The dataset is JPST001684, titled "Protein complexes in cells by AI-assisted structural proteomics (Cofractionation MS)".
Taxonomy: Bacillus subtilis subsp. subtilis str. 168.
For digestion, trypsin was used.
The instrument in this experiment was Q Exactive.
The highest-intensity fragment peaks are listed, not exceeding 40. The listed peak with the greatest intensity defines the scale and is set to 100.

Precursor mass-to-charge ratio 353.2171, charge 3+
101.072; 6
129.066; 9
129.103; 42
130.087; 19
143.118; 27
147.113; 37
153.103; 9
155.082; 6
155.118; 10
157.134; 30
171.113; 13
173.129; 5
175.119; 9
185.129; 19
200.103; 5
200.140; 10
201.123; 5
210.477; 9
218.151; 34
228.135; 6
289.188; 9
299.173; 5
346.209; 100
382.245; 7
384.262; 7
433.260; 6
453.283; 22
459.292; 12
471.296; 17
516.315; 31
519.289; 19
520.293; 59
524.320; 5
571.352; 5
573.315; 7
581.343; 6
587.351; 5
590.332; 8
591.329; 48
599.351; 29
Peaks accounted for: internal-AG-CO (101.07), internal-AG (129.07), y1-H2O (129.10), y1-NH3 (130.09), internal-GI-CO (143.12), y1 (147.11), internal-LA-CO (157.13), internal-GI (171.11), internal-LA (185.13), internal-GAA (200.10), y2-H2O (200.14), y2-NH3 (201.12), y2 (218.15), internal-GIG (228.14), y3 (289.19), internal-AGIG (299.17), y4 (346.21), b4 (384.26), b5-H2O (453.28), y5 (459.29), b5 (471.30), y6 (516.32), b6-H2O (524.32), b7-H2O (581.34), y7 (587.35), b7 (599.35)
Sequence: KLAASAGIGAAK (confidence 99%)
Modified residues: none; Chemical formula: C46H84N14O14; Precursor mass error: +0.3 ppm; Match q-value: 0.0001; Source protein: Sporulation-control protein spo0M (spo0M, P71088); Position in protein: 6-17; Observed mass: 1056.629 Da